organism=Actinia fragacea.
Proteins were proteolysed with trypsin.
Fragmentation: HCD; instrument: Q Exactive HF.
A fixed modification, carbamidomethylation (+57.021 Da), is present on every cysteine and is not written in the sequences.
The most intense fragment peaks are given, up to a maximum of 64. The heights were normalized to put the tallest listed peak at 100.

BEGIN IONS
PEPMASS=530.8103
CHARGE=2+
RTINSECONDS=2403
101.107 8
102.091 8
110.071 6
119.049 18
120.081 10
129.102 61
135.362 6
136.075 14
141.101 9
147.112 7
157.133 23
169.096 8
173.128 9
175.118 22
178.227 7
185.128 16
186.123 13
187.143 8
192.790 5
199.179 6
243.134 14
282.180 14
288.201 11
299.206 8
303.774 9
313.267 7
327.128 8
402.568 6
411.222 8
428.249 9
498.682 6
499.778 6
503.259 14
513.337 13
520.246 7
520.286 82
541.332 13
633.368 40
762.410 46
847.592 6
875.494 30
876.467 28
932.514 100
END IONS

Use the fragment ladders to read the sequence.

Since the precursor at m/z 530.8103 has charge 2+, its neutral mass is 1059.606 Da.

y fragments, read from the C-terminus, starting with one water and one proton (19.018):
y1 175.118: +156.100 = R
y? 520.286: +345.168 = an unassigned stretch
y? 633.368: +113.082 = L/I
y? 762.410: +129.042 = E
y? 875.494: +113.084 = L/I
y? 932.514: +57.020 = G
Gap between the last y ion and the whole peptide (MH+): 128.10 = K

b ions read from the N-terminal end; the starting point is a proton (1.007):
b2 186.123: +185.116 = a gap that could be G + K
b3 299.206: +113.083 = L/I
b4 428.249: +129.043 = E
b5 541.332: +113.083 = L/I

Together the steps give KGLEL[345.168]R, with each open stretch written as its mass. I and L are not distinguished.

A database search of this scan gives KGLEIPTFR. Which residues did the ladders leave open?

The gap of 345.168 is PTF, calculated 345.169.
Whole peptide: calculated 1059.608 Da, measured 1059.606.

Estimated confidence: confident
Identified fragments:
101.107 → a1
120.081 → imm. F
169.096 → b2-NH3
175.118 → y1
186.123 → b2
243.134 → int. LE
282.180 → b3-NH3
299.206 → b3
411.222 → b4-NH3
428.249 → b4
503.259 → y4-NH3
513.337 → a5
520.286 → y4
541.332 → b5
633.368 → y5
762.410 → y6
875.494 → y7
932.514 → y8